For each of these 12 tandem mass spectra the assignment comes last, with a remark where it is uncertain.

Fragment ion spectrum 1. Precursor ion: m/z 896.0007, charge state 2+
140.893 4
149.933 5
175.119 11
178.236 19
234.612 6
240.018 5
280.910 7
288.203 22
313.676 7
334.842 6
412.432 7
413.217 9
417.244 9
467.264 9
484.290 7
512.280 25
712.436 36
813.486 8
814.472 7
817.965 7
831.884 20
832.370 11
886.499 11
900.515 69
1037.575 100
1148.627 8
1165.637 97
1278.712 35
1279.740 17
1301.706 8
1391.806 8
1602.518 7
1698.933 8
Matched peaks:
m/z 175.12: y1 +R
m/z 288.20: y2 +L
m/z 417.24: y3 +E
m/z 712.44: y6 +PVV
m/z 813.49: y7 +T
m/z 900.52: y8 +S
m/z 1037.58: y9 +H
m/z 1165.64: y10 +Q
m/z 1278.71: y11 +I
m/z 1391.81: y12 +L
m/z 512.28: b6
m/z 1148.63: y10-NH3
m/z 484.29: a6
m/z 886.50: precursor-H2O 2+
Candidate peptides:
1. VGGGQLIQHSTPVVELR isolated at M+1 - 0.99
Mods: none | Chemical formula: C78H132N24O24

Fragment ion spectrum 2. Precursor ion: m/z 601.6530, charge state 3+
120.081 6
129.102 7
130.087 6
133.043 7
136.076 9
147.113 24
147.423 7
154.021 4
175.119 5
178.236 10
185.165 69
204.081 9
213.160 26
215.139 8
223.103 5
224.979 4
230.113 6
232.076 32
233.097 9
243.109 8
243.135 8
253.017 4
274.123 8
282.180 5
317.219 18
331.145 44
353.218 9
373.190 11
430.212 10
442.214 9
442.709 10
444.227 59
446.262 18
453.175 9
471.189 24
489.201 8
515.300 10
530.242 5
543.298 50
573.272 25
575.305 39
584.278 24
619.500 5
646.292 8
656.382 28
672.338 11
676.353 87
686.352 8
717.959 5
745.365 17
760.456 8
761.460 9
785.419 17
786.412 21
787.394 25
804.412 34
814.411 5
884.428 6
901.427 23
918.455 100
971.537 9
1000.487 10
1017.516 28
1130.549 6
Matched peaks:
m/z 147.11: y1 +K
m/z 317.22: y3 +GI
m/z 446.26: y4 +E
m/z 575.31: y5 +E
m/z 676.35: y6 +T
m/z 804.41: y7 +Q
m/z 918.46: y8 +N
m/z 1017.52: y9 +V
m/z 213.16: b2 +VI
m/z 373.19: b3 +C[Carbamidomethyl]
m/z 444.23: b4 +A
m/z 543.30: b5 +V
m/z 656.38: b6 +L
m/z 785.42: b7 +E
m/z 129.10: y1-H2O
m/z 130.09: y1-NH3
m/z 901.43: y8-NH3
m/z 1000.49: y9-NH3
m/z 185.17: a2
m/z 515.30: a5
m/z 204.08: internal C[Carbamidomethyl]A-CO
m/z 215.14: internal LE-CO
m/z 230.11: internal QT
m/z 232.08: internal C[Carbamidomethyl]A
m/z 243.11: internal NQ
m/z 243.14: internal LE
m/z 274.12: internal IC[Carbamidomethyl]
m/z 331.15: internal C[Carbamidomethyl]AV
m/z 133.04: immonium C(cam)
Candidate peptides:
1. VIC[Carbamidomethyl]AVLEVNQTEEGIK isolated at M+1 - 0.99
Mods: carbamidomethylation on C3 | Chemical formula: C77H132N20O27S | Source protein: serine--tRNA ligase (LOC113505465, A0A7E5WV00) | Protein positions: 437-452

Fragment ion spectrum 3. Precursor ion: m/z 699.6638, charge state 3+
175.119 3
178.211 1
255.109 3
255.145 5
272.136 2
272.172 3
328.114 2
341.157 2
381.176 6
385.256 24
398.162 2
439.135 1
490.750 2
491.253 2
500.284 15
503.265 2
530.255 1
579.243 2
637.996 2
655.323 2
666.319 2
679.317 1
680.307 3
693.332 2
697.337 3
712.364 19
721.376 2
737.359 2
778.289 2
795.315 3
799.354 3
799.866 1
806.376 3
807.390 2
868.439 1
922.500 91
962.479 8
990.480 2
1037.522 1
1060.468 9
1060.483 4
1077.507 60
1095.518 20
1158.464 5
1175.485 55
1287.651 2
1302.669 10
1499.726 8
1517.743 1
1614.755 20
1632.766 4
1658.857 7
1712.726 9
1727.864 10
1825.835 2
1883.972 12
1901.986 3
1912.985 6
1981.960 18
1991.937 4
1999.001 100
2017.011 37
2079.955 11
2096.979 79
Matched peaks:
m/z 175.12: y1 +R
m/z 272.17: y2 +P
m/z 385.26: y3 +L
m/z 500.28: y4 +D
m/z 712.36: y6 +PD
m/z 922.50: y8 +PL
m/z 1037.52: y9 +D
m/z 1302.67: y12 +PPA
m/z 1658.86: y15 +AER
m/z 1981.96: y17 +RS[Phospho]
m/z 272.14: b2 +DR
m/z 439.14: b3 +S[Phospho]
m/z 795.32: b6 +AER
m/z 398.16: b6 2+
m/z 1060.47: b9 +PPA
m/z 1175.49: b10 +D
m/z 799.35: b14 2+
m/z 1712.73: b15 +D
m/z 255.15: y2-NH3
m/z 721.38: y13-NH3 2+
m/z 1883.97: y17-H3PO4
m/z 255.11: b2-NH3
m/z 341.16: b3-H3PO4
m/z 697.34: b6-H3PO4
m/z 778.29: b6-NH3
m/z 962.48: b9-H3PO4
m/z 1077.51: b10-H3PO4
m/z 1158.46: b10-NH3
m/z 579.24: b10-H2O 2+
m/z 1287.65: b12-H3PO4
m/z 1499.73: b14-H3PO4
m/z 1614.76: b15-H3PO4
m/z 2096.98: precursor
m/z 328.11: internal PDD
m/z 381.18: internal PPAD
Candidate peptides:
1. DRS[Phospho]AERPPADPLPDDLPR - 0.99
Mods: phosphorylation on S3 | Chemical formula: C85H138N27O33P | Source protein: Eukaryotic translation initiation factor 4B (LOC113503740, A0A7E5WMP7) | Protein positions: 516-533

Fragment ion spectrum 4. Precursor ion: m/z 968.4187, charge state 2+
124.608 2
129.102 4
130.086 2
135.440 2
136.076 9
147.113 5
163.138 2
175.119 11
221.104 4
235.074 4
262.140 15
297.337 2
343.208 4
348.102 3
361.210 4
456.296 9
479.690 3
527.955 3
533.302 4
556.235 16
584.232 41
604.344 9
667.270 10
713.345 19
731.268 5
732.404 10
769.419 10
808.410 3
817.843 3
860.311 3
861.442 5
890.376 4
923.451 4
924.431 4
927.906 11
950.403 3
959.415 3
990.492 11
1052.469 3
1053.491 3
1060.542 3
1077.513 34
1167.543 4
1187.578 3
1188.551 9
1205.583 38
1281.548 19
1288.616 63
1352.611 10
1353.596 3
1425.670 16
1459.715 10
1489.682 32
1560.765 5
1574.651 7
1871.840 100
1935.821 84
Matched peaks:
m/z 175.12: y1 +R
m/z 533.30: y5
m/z 604.34: y6 +A
m/z 732.40: y7 +Q
m/z 861.44: y8 +E
m/z 990.49: y9 +E
m/z 1077.51: y10 +S
m/z 1205.58: y11 +Q
m/z 1352.61: y12 +M[Oxidation]
m/z 1489.68: y13 +H
m/z 348.10: b3 +C[Pyro-carbamidomethyl]GF
m/z 584.23: b5 +VH
m/z 731.27: b6 +M[Oxidation]
m/z 1187.58: y11-H2O
m/z 1188.55: y11-NH3
m/z 1288.62: y12-CH4SO
m/z 1425.67: y13-CH4SO
m/z 667.27: b6-CH4SO
m/z 556.24: a5
m/z 959.42: precursor-H2O 2+
Candidate peptides:
1. C[Pyro-carbamidomethyl]GFVHM[Oxidation]QSEEQASSAIR - 0.70

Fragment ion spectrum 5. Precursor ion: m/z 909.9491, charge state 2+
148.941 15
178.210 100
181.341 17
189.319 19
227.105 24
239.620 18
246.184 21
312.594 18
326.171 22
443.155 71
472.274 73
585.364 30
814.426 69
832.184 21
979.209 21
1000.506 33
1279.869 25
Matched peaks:
m/z 246.18: y2 +VK
m/z 472.27: y4 +PE
m/z 585.36: y5 +L
m/z 814.43: y8 +GGD
m/z 1000.51: y9 +W
m/z 326.17: internal DLP
Candidate peptides:
1. QN[Deamidated]FSLDLWGGDLPEVK - 0.80
2. Q[Deamidated]NFSLDLWGGDLPEVK - 0.05
Source protein: Ribosome biogenesis protein NOP53 (LOC113499231, A0A7E5W4J8) | Protein positions: 160-175

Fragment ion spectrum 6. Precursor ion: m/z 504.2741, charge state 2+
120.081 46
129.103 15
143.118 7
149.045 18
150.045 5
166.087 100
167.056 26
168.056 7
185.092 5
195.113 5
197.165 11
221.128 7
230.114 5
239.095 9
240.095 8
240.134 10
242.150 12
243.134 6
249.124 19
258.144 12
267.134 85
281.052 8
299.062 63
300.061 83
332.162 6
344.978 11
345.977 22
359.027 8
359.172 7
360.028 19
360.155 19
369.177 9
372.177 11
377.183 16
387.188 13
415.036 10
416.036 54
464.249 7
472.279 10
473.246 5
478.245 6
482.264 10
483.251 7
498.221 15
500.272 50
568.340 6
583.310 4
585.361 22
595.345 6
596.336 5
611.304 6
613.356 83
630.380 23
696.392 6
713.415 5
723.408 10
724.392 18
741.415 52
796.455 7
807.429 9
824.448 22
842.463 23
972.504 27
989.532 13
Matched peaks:
m/z 166.09: y1 +F
m/z 267.13: y2 +T
m/z 258.14: b2 +KE
m/z 387.19: b3 +E
m/z 500.27: b4 +L
m/z 613.36: b5 +L
m/z 741.42: b6 +Q
m/z 842.46: b7 +T
m/z 249.12: y2-H2O
m/z 377.18: y3-H2O
m/z 240.13: b2-H2O
m/z 369.18: b3-H2O
m/z 482.26: b4-H2O
m/z 483.25: b4-NH3
m/z 595.35: b5-H2O
m/z 723.41: b6-H2O
m/z 724.39: b6-NH3
m/z 824.45: b7-H2O
m/z 472.28: a4
m/z 585.36: a5
m/z 713.42: a6
m/z 230.11: internal QT
m/z 242.15: internal LQ
m/z 243.13: internal EL
m/z 372.18: internal EEL
m/z 120.08: immonium F
Candidate peptides:
1. KEELLQTF - 0.99
Mods: none | Chemical formula: C46H74N10O15

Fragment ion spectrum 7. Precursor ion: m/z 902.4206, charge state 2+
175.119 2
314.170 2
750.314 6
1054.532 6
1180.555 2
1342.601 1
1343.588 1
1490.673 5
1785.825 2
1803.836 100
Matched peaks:
m/z 175.12: y1 +R
m/z 1054.53: y10
m/z 1490.67: y14
m/z 314.17: b3 +LAE
m/z 750.31: b7
m/z 1342.60: y13-NH3
m/z 1803.84: precursor
Candidate peptides:
1. LAEMPADSGYPAYLGAR plus a sodium ion in place of a proton (+21.982 Da), site not determined - 0.40

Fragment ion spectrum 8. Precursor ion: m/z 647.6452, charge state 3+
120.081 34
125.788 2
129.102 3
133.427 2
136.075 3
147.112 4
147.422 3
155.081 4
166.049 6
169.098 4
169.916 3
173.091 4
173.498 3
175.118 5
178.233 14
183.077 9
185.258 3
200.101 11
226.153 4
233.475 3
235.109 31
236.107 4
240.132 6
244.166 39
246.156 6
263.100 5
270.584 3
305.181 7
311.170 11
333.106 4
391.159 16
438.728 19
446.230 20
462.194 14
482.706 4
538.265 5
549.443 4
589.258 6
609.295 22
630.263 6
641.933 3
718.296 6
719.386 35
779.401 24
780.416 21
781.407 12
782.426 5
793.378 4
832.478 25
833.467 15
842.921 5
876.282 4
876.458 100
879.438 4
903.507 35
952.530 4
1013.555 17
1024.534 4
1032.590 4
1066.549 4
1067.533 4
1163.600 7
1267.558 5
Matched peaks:
m/z 175.12: y1 +R
m/z 246.16: y2 +A
m/z 538.27: y4 +YE
m/z 609.30: y5 +A
m/z 779.40: y7 +GL
m/z 876.46: y8 +P
m/z 438.73: y8 2+
m/z 200.10: b2 +AQ
m/z 183.08: b2-NH3
m/z 240.13: internal PAA
m/z 311.17: internal PAAA
m/z 589.26: internal PAAAYD
m/z 120.08: immonium F
m/z 136.08: immonium Y
Candidate peptides:
1. AQPAAAYDEFPGLAYEAR isolated at M+1 - 0.90
Mods: none | Chemical formula: C88H126N22O28 | Source protein: Protein transport protein sec16 (LOC113494061, A0A7E5VI51) | Protein positions: 1160-1177

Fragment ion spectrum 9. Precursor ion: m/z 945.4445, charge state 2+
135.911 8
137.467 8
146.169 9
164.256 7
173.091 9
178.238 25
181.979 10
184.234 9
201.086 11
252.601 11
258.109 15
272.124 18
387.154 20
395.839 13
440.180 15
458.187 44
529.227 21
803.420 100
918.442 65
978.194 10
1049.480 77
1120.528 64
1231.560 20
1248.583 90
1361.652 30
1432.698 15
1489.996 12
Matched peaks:
m/z 803.42: y7
m/z 918.44: y8 +N[Deamidated]
m/z 1049.48: y9 +M
m/z 1120.53: y10 +A
m/z 1248.58: y11 +Q
m/z 1361.65: y12 +I
m/z 1432.70: y13 +A
m/z 258.11: b3 +ADA
m/z 387.15: b4 +E
m/z 458.19: b5 +A
m/z 529.23: b6 +A
m/z 1231.56: y11-NH3
m/z 440.18: b5-H2O
m/z 173.09: internal AE-CO
m/z 201.09: internal AE
m/z 272.12: internal AEA
Candidate peptides:
1. ADAEAAIQAMN[Deamidated]GQWLGSR - 0.99
Mods: deamidation on N11 | Chemical formula: C79H124N24O28S

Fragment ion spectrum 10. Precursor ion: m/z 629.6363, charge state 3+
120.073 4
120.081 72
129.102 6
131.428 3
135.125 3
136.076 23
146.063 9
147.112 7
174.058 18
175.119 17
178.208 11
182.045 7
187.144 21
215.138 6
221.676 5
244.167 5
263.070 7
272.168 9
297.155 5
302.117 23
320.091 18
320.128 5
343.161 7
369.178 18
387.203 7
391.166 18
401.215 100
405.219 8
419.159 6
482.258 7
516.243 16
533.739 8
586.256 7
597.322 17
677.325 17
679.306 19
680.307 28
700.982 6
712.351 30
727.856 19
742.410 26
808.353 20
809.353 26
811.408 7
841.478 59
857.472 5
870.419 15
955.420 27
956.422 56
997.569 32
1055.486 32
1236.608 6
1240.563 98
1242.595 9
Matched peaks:
m/z 147.11: y1 +K
m/z 597.32: y4 +YMR
m/z 712.35: y5 +D
m/z 811.41: y6 +V
m/z 1055.49: y8 +DE
m/z 1240.56: y10 +GQ
m/z 677.33: y11 2+ +I
m/z 727.86: y12 2+ +T
m/z 870.42: y15 2+ +N[Deamidated]GL
m/z 320.13: b3 +FN[Deamidated]G
m/z 129.10: y1-H2O
m/z 302.12: b3-H2O
m/z 516.24: b5-H2O
m/z 120.08: immonium F
m/z 136.08: immonium Y
Candidate peptides:
1. FN[Deamidated]GLTIGQDEVDYMRK - 0.90
Mods: deamidation on N2 | Chemical formula: C82H127N21O28S | Source protein: Multifunctional protein ADE2 (LOC113494584, A0A7E5VKG6) | Protein positions: 155-170

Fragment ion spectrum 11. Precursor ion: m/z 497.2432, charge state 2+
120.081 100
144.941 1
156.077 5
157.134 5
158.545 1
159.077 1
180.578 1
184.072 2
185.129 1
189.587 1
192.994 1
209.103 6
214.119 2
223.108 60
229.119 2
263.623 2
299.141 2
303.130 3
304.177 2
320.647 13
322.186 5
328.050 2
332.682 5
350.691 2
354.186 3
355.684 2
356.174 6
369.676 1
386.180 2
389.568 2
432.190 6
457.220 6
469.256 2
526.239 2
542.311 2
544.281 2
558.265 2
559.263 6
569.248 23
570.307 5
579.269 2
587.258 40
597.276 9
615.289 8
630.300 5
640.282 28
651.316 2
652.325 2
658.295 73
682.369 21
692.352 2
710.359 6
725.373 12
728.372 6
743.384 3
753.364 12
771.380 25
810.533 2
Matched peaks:
m/z 223.11: y2 +FG
m/z 303.13: b3 +[Carbamyl]-GTT
m/z 587.26: b5 +FH
m/z 658.30: b6 +A
m/z 771.38: b7 +I
m/z 184.07: b2-H2O
m/z 432.19: b4-H2O
m/z 569.25: b5-H2O
m/z 640.28: b6-H2O
m/z 320.65: b6-H2O 2+
m/z 753.36: b7-H2O
m/z 559.26: a5
m/z 630.30: a6
m/z 743.38: a7
m/z 157.13: internal AI-CO
m/z 185.13: internal AI
m/z 209.10: internal HA
m/z 322.19: internal HAI
m/z 356.17: internal FHA
m/z 386.18: internal TFH
m/z 457.22: internal TFHA
m/z 469.26: internal FHAI
m/z 120.08: immonium F
Candidate peptides:
1. [Carbamyl]-GTTFHAIFG - 0.45
2. [Carbamyl]-GTTFHALFG - 0.45
The sequence fits with Ile and with Leu.

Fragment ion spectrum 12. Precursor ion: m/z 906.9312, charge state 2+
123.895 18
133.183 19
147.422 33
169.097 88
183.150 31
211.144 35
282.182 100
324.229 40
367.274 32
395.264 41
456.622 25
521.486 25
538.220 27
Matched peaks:
m/z 538.22: y4
m/z 169.10: b2 +AP
m/z 282.18: b3 +L
m/z 395.26: b4 +L
m/z 183.15: internal PL-CO
m/z 211.14: internal PL
m/z 324.23: internal PLL
Candidate peptides:
1. APLLLENC[Carbamidomethyl]LSYDEM[Oxidation]K isolated at M+1 - 0.80

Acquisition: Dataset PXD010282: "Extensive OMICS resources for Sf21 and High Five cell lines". Organisms in this study: Spodoptera frugiperda and Trichoplusia ni. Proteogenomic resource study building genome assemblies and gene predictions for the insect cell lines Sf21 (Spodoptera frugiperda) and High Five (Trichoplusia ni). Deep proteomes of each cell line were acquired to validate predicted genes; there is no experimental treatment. Digestion protease: trypsin. Where isotope peaks gave a fragment's charge, it was converted to its singly charged m/z.